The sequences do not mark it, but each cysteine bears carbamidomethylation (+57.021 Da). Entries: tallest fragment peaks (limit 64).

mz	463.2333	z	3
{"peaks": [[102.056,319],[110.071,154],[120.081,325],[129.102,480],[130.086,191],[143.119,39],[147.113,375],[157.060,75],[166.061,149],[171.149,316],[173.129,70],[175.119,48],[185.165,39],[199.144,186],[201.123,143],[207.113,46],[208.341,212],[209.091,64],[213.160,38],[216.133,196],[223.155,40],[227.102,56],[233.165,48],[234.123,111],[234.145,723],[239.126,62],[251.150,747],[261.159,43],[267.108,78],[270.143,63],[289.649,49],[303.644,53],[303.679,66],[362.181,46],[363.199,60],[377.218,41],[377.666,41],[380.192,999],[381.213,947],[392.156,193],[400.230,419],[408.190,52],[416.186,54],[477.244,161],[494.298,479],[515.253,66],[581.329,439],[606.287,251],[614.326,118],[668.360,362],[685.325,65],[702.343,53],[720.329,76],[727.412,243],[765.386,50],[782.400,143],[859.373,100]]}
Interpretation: LHEPENSSLFSK
Conf.: 99%
Close rivals: n/a
Molecular formula: C61H94N16O21 | Calculated mass: 1386.6779 Da | Precursor mass error: +0.1 ppm | Intensity explained: 74% | Bonds covered: 10 of 11 | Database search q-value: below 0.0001 | Measured neutral mass: 1386.678 Da | Order not shown by the fragments: L1-H2
Peak annotations: 102.056 E immonium, 110.071 H immonium, 120.081 F immonium, 129.102 y1-H2O+, 130.086 y1-NH3+, 147.113 y1+, 173.129 int SL-CO, 201.123 int SL, 209.091 int EP-H2O, 216.133 y2-H2O+, 223.155 a2+, 227.102 int EP, 233.165 int LF-CO, 234.145 y2+, 239.126 b4++, 251.150 b2+, 261.159 int LF, 267.108 int HE, 303.644 b5++, 362.181 b3-H2O+, 363.199 y3-H2O+, 380.192 b3+, 381.213 y3+, 477.244 b4+, 494.298 y4+, 581.329 y5+, 606.287 b5+, 668.360 y6+, 720.329 b6+, 782.400 y7+

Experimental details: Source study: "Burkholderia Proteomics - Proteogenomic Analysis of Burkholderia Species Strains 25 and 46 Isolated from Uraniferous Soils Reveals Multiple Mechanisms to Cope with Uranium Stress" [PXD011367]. The sample analysed here came from Burkholderia sp. H5.7(2011). Sample details: strain: SRS-46; genome: SAMN08567954; material: cells; treatment: uranyl nitrate; dose: 1000 µM uranium; time: 1 day; medium: 4 M medium with 0.04% yeast extract. Peptides were produced with trypsin as the protease. Spectra from Q Exactive.